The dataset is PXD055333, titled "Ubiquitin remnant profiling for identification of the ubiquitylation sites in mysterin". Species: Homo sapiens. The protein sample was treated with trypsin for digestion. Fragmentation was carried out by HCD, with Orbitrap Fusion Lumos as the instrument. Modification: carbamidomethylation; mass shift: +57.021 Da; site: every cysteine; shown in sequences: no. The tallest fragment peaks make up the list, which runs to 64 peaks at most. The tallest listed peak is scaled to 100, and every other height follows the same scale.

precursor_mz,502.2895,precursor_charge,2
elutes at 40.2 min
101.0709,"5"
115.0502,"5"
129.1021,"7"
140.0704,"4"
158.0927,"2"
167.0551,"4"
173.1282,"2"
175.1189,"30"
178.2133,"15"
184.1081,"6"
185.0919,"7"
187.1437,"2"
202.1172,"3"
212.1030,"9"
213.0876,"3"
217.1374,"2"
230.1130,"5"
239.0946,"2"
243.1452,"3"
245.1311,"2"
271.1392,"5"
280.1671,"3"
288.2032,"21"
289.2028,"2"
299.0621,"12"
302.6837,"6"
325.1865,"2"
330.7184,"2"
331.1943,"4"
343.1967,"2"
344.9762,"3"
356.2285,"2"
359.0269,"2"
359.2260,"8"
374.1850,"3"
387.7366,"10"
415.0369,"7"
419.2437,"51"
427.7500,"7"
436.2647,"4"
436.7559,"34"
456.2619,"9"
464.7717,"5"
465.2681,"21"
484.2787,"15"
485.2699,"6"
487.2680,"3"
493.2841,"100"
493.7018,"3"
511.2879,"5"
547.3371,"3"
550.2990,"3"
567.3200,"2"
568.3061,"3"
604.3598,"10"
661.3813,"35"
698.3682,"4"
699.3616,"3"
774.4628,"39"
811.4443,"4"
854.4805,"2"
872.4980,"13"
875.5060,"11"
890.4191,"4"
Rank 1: QTLK[GG]MIR
Reliability: high, 99%
PTMs: a diglycine remnant of ubiquitin on K4 | Elemental formula: C42H78N14O12S | Theoretical neutral mass: 1002.5644 Da | Share of listed intensity explained: 58% | Bonds covered: 6 of 6 | Protein: Large ribosomal subunit protein eL30 (RPL30, P62888) | Measured neutral mass: 1002.564 Da
Explained peaks: y1 175.1189, y2 288.2032, y3 419.2437, y4 661.3813, y4²⁺ 331.1943, y5 774.4628, y5²⁺ 387.7366, y6 875.5060, b2 230.1130, b3 343.1967, y1-NH3 158.0927, b2-H2O 212.1030, b2-NH3 213.0876, b3-H2O 325.1865, b4-H2O 567.3200, b4-NH3 568.3061, b5-H2O 698.3682, b6-H2O 811.4443, a1 101.0709, a2 202.1172, precursor-H2O²⁺ 493.2841, int(MI-CO) 217.1374, int(MI) 245.1311, int(LK[GG]) 356.2285, int(K[GG]M) 374.1850, int(LK[GG]M) 487.2680